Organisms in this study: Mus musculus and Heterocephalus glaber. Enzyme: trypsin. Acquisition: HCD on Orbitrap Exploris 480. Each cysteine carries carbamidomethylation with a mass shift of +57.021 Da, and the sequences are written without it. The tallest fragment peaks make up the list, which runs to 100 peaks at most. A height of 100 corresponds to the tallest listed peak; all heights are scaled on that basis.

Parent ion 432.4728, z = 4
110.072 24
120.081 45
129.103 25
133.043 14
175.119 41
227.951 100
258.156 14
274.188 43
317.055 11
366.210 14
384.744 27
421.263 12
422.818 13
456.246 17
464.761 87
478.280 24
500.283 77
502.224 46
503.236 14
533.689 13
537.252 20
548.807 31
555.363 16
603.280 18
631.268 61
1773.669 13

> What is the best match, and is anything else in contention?
TREDEPACGRPLGIR, probability 99%

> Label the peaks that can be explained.
- y8++, 464.761
- y9++, 500.283
- b5+, 631.268
- b4+, 502.224
- y1+, 175.119
- y10++, 548.807
- y7++, 384.744
- y8-NH3++, 456.246
- y5+, 555.363
- y10+++, 366.210
- imm C(cam), 133.043
- b2+, 258.156

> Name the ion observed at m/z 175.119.
The ion at m/z 175.119 is y1+, corresponding to the last residue (R), charge 1+.

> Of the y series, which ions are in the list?
y1, y5, y7, y8, y9 and y10.